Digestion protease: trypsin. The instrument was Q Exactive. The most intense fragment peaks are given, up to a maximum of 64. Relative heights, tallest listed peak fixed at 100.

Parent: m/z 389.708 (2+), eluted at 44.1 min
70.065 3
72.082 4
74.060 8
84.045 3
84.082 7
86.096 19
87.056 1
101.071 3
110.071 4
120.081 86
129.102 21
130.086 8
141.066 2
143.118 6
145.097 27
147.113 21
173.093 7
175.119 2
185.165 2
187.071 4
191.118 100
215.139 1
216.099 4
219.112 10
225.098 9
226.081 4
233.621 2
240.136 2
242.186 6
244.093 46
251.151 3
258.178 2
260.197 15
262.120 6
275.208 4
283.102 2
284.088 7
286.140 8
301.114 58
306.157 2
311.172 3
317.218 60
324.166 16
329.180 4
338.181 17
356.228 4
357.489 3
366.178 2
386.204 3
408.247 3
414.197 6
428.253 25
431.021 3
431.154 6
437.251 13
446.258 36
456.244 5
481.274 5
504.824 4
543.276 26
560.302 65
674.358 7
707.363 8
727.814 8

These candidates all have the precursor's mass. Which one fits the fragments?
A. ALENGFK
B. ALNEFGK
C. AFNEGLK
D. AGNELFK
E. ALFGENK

C
Compare the matched b and y ions: 2 for A, 2 for B, 7 for C, 2 for D and 2 for E.

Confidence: 99%
Ion assignments: Imm-E-H2O = 84.045, Imm-K-NH3 = 84.082, Imm-L/I = 86.096, Imm-N = 87.056, Imm-F = 120.081, y1-H2O = 129.102, y1-NH3 = 130.086, y1 = 147.113, EG internal = 187.071, a2 = 191.118, NE-CO internal = 216.099, b2 = 219.112, NE-H2O internal = 226.081, y2-H2O = 242.186, NE internal = 244.093, y2 = 260.197, FN internal = 262.120, NEG-H2O internal = 283.102, NEG internal = 301.114, y3 = 317.218, NEGL internal = 414.197, y4-H2O = 428.253, y4 = 446.258, y5-NH3 = 543.276, y5 = 560.302, y6 = 707.363